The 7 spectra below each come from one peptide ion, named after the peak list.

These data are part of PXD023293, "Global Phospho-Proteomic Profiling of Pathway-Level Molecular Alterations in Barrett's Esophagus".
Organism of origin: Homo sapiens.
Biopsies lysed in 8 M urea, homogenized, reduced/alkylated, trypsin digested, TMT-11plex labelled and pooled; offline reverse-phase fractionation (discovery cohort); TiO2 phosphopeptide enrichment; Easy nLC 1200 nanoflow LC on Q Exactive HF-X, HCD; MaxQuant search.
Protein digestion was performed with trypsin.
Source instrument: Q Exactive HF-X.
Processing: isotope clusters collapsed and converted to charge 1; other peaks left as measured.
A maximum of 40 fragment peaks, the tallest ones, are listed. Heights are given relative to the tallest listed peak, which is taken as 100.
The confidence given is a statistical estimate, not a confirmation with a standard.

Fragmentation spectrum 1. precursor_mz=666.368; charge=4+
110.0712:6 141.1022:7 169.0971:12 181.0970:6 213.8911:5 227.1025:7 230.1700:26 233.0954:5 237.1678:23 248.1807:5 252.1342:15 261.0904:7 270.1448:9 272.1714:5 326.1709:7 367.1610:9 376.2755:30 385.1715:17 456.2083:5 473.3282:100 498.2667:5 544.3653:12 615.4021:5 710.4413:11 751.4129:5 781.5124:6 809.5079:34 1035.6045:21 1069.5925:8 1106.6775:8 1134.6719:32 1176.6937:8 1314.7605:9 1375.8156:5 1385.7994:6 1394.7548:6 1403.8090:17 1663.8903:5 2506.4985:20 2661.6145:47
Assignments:
376.2755,y1 +K[TMT6plex]
473.3282,y2 +P
237.1678,y2^2+
544.3653,y3 +A
615.4021,y4 +A
261.0904,b2 +ME
1069.5925,b8
1394.7548,b11 +PEV
1663.8903,b14 +PTA
233.0954,a2
252.1342,PTA-18 internal
270.1448,PTA internal
326.1709,VPE internal
385.1715,PATD internal
456.2083,PATDA internal
710.4413,PPASK[TMT6plex] internal
809.5079,PPASK[TMT6plex]V internal
230.1700,whole tag
Top hit: MEPPASK[TMT6plex]VPEVPTAPATDAAPK[TMT6plex]
Est. probability: 90%
Modified residues: a TMT 6/10/11-plex tag on K7 and a TMT 6/10/11-plex tag on K22
Bond coverage: 8 of 21

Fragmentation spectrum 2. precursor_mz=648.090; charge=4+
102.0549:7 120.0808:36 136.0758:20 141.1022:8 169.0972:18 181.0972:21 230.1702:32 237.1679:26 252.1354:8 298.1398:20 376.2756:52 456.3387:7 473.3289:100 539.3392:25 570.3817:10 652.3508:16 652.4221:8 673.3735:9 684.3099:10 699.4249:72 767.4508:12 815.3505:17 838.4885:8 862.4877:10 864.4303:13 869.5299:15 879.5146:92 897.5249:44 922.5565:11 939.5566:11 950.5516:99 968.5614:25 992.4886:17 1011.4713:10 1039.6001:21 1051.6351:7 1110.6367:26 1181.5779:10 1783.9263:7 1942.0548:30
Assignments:
376.2756,y1 +K[TMT6plex]
473.3289,y2 +P
237.1679,y2^2+
869.5299,y6
684.3099,b6
815.3505,b7 +M
1011.4713,b9 +PV
1181.5779,b11 +LG
922.5565,y7-18
298.1398,PAE internal
102.0549,imm E
120.0808,imm F
136.0758,imm Y
230.1702,whole tag
Top hit: LNDGHFMPVLGFGTYAPAEVPK[TMT6plex]
Est. probability: 90%
Modified residues: a TMT 6/10/11-plex tag on K22
Bond coverage: 7 of 21

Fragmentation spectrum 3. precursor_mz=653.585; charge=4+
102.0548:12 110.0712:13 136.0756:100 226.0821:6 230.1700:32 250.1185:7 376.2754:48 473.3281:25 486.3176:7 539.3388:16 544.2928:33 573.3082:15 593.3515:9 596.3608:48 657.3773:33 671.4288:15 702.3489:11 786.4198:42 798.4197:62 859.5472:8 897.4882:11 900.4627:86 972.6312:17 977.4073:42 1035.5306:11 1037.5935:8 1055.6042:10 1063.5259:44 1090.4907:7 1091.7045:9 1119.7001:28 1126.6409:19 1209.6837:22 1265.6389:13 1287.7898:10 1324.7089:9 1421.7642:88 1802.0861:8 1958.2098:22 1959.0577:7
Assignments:
376.2754,y1 +K[TMT6plex]
1209.6837,y7
1324.7089,y8 +D
1421.7642,y9 +P
573.3082,b3 +[TMT6plex]-DID
702.3489,b4 +E
977.4073,b6 +C[Carbamidomethyl]D
1090.4907,b7 +I
102.0548,imm E
230.1700,whole tag
Top hit: [TMT6plex]-DIDEC[Carbamidomethyl]DIVPDAC[Carbamidomethyl]K[TMT6plex]GGMK[TMT6plex] via the M+1 peak
Est. probability: 99%
Modified residues: a TMT 6/10/11-plex tag on the N-terminus, carbamidomethylation on C5, carbamidomethylation on C12, a TMT 6/10/11-plex tag on K13 and a TMT 6/10/11-plex tag on K17
Bond coverage: 8 of 16

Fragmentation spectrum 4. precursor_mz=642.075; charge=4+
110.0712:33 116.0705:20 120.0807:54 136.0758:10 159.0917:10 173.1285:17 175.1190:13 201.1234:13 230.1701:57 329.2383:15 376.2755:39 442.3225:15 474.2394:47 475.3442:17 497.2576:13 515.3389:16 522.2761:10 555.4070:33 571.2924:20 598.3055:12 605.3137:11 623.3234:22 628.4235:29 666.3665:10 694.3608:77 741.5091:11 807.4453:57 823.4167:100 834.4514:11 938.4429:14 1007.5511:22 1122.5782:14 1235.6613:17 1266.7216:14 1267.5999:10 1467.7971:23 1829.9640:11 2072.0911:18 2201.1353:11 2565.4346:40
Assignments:
175.1190,y1 +R
497.2576,y4 +HAN
598.3055,y5 +T
823.4167,y7 +PQ
938.4429,y8 +D
1267.5999,y11 +SLE
522.2761,b2 +[TMT6plex]-YE
623.3234,b3 +T
694.3608,b4 +A
807.4453,b5 +L
605.3137,b3-18
666.3665,a4
173.1285,LS-28 internal
201.1234,LS internal
110.0712,imm H
120.0807,imm F
136.0758,imm Y
230.1701,whole tag
Top hit: [TMT6plex]-YETALLSSGFSLEDPQTHANR
Est. probability: 99%
Modified residues: a TMT 6/10/11-plex tag on the N-terminus
Bond coverage: 10 of 20
Peptide ends: one end was not made by the enzyme

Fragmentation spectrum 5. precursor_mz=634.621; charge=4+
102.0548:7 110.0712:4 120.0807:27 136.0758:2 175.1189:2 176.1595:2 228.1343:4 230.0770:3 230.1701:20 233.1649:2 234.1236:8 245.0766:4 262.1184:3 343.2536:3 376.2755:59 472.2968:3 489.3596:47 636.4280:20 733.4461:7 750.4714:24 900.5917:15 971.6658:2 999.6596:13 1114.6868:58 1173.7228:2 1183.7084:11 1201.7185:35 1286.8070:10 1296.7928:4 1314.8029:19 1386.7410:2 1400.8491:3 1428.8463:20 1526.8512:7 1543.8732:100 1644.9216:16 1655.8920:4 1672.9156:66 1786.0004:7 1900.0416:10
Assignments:
376.2755,y1 +K[TMT6plex]
489.3596,y2 +L
636.4280,y3 +F
750.4714,y4 +N
343.2536,b1 +[TMT6plex]-L
472.2968,b2 +E
900.5917,b4 +AK[TMT6plex]
999.6596,b5 +V
1114.6868,b6 +D
1201.7185,b7 +S
1314.8029,b8 +L
1428.8463,b9 +N
1543.8732,b10 +D
1672.9156,b11 +E
1786.0004,b12 +I
1900.0416,b13 +N
733.4461,y4-17
1183.7084,b7-18
1296.7928,b8-18
1526.8512,b10-17
1655.8920,b11-17
971.6658,a5
1173.7228,a7
1286.8070,a8
1400.8491,a9
1644.9216,a11
228.1343,LN internal
230.0770,ND internal
234.1236,NF-28 internal
245.0766,DE internal
262.1184,NF internal
102.0548,imm E
120.0807,imm F
230.1701,whole tag
Top hit: [TMT6plex]-LEAK[TMT6plex]VDSLNDEINFLK[TMT6plex]
Est. probability: 99%
Modified residues: a TMT 6/10/11-plex tag on the N-terminus, a TMT 6/10/11-plex tag on K4 and a TMT 6/10/11-plex tag on K16
Bond coverage: 14 of 15
Peptide ends: one end was not made by the enzyme

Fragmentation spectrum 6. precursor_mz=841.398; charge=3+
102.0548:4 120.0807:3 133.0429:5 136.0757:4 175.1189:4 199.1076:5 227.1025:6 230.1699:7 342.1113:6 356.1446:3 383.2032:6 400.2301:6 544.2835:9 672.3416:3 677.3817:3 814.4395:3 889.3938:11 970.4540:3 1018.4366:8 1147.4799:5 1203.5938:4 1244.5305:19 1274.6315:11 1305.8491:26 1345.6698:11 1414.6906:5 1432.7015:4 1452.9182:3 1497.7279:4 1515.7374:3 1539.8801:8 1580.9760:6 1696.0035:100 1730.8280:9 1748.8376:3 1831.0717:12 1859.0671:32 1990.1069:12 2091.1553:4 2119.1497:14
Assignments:
342.1113,y2 +C[Carbamidomethyl]Y
677.3817,b4
814.4395,b5 +H
1203.5938,b10
1274.6315,b11 +A
1345.6698,b12 +A
1432.7015,b13 +S
1748.8376,b16 +TQS
1414.6906,b13-18
1515.7374,b14-18
1730.8280,b16-18
120.0807,imm F
133.0429,imm C(cam)
136.0757,imm Y
230.1699,whole tag
Top hit: [TMT6plex]-GQYVHTGSSGAASTQSLFTAC[Carbamidomethyl]Y
Est. probability: 90%
Modified residues: a TMT 6/10/11-plex tag on the N-terminus and carbamidomethylation on C21
Bond coverage: 8 of 21
Peptide ends: one end was not made by the enzyme

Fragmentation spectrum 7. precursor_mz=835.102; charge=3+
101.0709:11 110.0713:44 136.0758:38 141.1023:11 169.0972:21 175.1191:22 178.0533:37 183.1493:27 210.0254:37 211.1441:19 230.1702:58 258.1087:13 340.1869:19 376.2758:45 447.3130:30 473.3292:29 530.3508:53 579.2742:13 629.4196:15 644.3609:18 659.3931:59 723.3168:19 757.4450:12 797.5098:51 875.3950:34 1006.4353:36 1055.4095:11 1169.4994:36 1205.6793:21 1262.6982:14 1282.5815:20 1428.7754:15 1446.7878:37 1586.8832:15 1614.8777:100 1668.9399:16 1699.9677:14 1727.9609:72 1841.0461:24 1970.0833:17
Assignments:
376.2758,y1 +K[TMT6plex]
447.3130,y2 +A
659.3931,y4 +PD
875.3950,b6
1006.4353,b7 +M
1169.4994,b8 +Y
1282.5815,b9 +L
110.0713,imm H
136.0758,imm Y
230.1702,whole tag
Top hit: [TMT6plex]-TDEDNAMYLLVVNHPDAK[TMT6plex]
Est. probability: 90%
Modified residues: a TMT 6/10/11-plex tag on the N-terminus and a TMT 6/10/11-plex tag on K18
Bond coverage: 7 of 17
Peptide ends: one end was not made by the enzyme